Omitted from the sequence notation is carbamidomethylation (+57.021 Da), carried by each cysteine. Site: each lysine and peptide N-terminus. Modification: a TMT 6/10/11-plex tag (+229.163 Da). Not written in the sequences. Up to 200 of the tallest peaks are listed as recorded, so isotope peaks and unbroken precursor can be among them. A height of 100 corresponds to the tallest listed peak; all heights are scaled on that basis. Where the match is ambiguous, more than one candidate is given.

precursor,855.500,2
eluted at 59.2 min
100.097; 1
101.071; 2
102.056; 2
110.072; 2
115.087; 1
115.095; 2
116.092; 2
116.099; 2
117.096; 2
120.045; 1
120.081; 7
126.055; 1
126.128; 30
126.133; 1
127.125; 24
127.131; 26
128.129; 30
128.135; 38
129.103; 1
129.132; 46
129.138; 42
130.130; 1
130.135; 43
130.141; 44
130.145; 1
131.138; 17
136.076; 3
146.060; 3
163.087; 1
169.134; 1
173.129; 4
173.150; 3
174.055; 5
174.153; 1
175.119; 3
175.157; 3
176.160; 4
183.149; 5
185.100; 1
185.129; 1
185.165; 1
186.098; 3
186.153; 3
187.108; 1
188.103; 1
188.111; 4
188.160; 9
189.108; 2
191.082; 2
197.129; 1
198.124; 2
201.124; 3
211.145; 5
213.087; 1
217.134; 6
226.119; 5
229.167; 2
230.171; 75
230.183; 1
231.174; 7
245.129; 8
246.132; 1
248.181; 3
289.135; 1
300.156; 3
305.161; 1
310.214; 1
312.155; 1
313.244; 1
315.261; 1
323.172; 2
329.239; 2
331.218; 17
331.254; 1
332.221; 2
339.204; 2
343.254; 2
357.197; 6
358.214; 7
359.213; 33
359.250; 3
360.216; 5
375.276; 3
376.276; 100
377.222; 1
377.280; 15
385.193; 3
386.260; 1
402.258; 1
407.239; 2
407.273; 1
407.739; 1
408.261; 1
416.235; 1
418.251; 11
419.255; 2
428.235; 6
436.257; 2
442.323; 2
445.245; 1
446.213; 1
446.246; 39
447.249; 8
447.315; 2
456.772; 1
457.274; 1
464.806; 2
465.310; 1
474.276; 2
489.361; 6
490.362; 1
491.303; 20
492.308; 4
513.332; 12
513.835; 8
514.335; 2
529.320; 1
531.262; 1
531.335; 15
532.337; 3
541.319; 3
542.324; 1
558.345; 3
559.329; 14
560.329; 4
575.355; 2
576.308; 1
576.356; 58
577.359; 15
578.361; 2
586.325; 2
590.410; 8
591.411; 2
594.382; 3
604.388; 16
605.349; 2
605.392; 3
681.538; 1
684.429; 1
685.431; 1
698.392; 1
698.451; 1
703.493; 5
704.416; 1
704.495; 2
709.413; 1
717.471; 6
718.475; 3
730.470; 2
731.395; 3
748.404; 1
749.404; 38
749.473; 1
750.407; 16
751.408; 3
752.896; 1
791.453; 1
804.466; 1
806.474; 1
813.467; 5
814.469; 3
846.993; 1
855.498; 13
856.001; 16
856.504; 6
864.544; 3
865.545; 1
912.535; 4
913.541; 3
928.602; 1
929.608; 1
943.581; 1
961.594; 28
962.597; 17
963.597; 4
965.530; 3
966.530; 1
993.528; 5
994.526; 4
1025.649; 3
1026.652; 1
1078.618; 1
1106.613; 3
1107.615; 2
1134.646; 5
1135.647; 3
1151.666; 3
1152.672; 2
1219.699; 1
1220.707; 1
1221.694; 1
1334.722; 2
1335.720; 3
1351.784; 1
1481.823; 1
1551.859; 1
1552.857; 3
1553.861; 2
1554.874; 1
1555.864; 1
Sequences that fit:
  ESLW[Trp->Kynurenin]PFLIDK, probability 0.90
PTMs: oxidation to kynurenine on W4; Monoisotopic mass: 1708.9806 Da; Share of listed intensity explained: 75%; Bond coverage: 9 of 9; From protein: Methionine adenosyltransferase 2 subunit beta (Mat2b, Q99LB6); Position in protein: 317-326; Species: Mus musculus; Neutral mass: 1708.985 Da; Stretches of unproven order: none
Ions assigned: y1 (376.276) | y2 (491.303) | y3 (604.388) | y4 (717.471) | y5 (864.544) | y6 (961.594) | y7 (1151.666) | y9 (1351.784) | b1 (359.213) | b2 (446.246) | b3 (559.329) | b4 (749.404) | b6 (993.528) | b7 (1106.613) | b8 (1219.699) | b9 (1334.722) | y1-NH3 (359.250) | y2-NH3 (474.276) | y6-H2O (943.581) | y7-NH3 (1134.646) | b2-H2O (428.235) | b3-H2O (541.319) | b4-H2O (731.395) | a1 (331.218) | a2 (418.251) | a3 (531.335) | a6 (965.530) | a7 (1078.618) | p-NH3++ (846.993) | p++ (855.498) | SL-CO internal (173.129) | SL internal (201.124) | PF-CO internal (217.134) | PF internal (245.129) | PFL internal (358.214) | PFLID internal (586.325) | imm(E) (102.056) | imm(F) (120.081) | intact tag (230.171) | reporter ion (126.128) | reporter ion (126.133) | reporter ion (127.125) | reporter ion (127.131) | reporter ion (128.129) | reporter ion (128.135) | reporter ion (129.132) | reporter ion (129.138) | reporter ion (130.130) | reporter ion (130.135) | reporter ion (130.141) | reporter ion (130.145) | reporter ion (131.138) | intact tag isotope (231.174) | PF internal isotope (246.132) | a1 isotope (332.221) | b1 isotope (360.216) | y1 isotope (377.280) | a2 isotope (419.255) | b2 isotope (447.249) | y2 isotope (492.308) | a3 isotope (532.337) | b3-H2O isotope (542.324) | b3 isotope (560.329) | y3 isotope (605.392) | y4 isotope (718.475) | b4 isotope (750.407) | b4 2nd isotope (751.408) | p++ isotope (856.001) | p++ 2nd isotope (856.504) | y5 isotope (865.545) | y6 isotope (962.597) | y6 2nd isotope (963.597) | a6 isotope (966.530) | b6 isotope (994.526) | b7 isotope (1107.615) | y7-NH3 isotope (1135.647) | y7 isotope (1152.672) | b8 isotope (1220.707) | b9 isotope (1335.720)

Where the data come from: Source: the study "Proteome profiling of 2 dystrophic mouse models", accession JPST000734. Taxon: Mus musculus. Experimental condition: strain: C57BL/6 background; material: tibialis anterior muscle; health: mixed: healthy and Duchenne muscular dystrophy models; multiplexed genotypes: wild type, mdx, mdx52 (3 mice each); fraction: IEF fraction 40. For digestion, trypsin was used. How were the spectra acquired? On Q Exactive, using HCD.